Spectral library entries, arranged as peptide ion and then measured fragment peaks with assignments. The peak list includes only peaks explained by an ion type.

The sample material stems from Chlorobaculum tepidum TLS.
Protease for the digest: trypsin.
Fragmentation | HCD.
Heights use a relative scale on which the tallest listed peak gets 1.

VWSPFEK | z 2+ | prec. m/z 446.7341
mz: 258.145 ab: 0.350 annotation: y2-H2O; mz: 258.160 ab: 0.553 annotation: a2;
mz: 276.155 ab: 0.289 annotation: y2; mz: 286.155 ab: 0.145 annotation: b2;
mz: 314.150 ab: 0.217 annotation: internal-SPF-H2O; mz: 332.161 ab: 0.185 annotation: internal-SPF;
mz: 374.171 ab: 0.214 annotation: internal-PFE; mz: 423.224 ab: 0.201 annotation: y3;
mz: 461.203 ab: 0.182 annotation: internal-SPFE; mz: 520.277 ab: 0.714 annotation: y4;
mz: 589.299 ab: 0.161 annotation: y5-H2O; mz: 607.309 ab: 1.000 annotation: y5;
mz: 775.375 ab: 0.082 annotation: y6-H2O; mz: 793.390 ab: 0.328 annotation: y6
P(correct): 0.90

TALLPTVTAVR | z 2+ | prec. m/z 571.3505
mz: 181.097 ab: 0.018 annotation: internal-PT-H2O; mz: 183.149 ab: 0.061 annotation: internal-LP-CO;
mz: 199.107 ab: 0.022 annotation: internal-PT; mz: 199.180 ab: 0.097 annotation: internal-LL-CO;
mz: 211.144 ab: 0.043 annotation: internal-LP; mz: 227.175 ab: 0.029 annotation: internal-LL;
mz: 268.165 ab: 0.027 annotation: b3-H2O; mz: 286.176 ab: 0.338 annotation: b3;
mz: 298.177 ab: 0.023 annotation: internal-PTV; mz: 372.224 ab: 0.113 annotation: y7²⁺;
mz: 446.272 ab: 0.039 annotation: y4; mz: 545.341 ab: 0.035 annotation: y5;
mz: 646.388 ab: 0.057 annotation: y6; mz: 725.433 ab: 0.029 annotation: y7-H2O;
mz: 743.440 ab: 1.000 annotation: y7; mz: 856.525 ab: 0.110 annotation: y8;
mz: 969.610 ab: 0.060 annotation: y9
P(correct): 0.99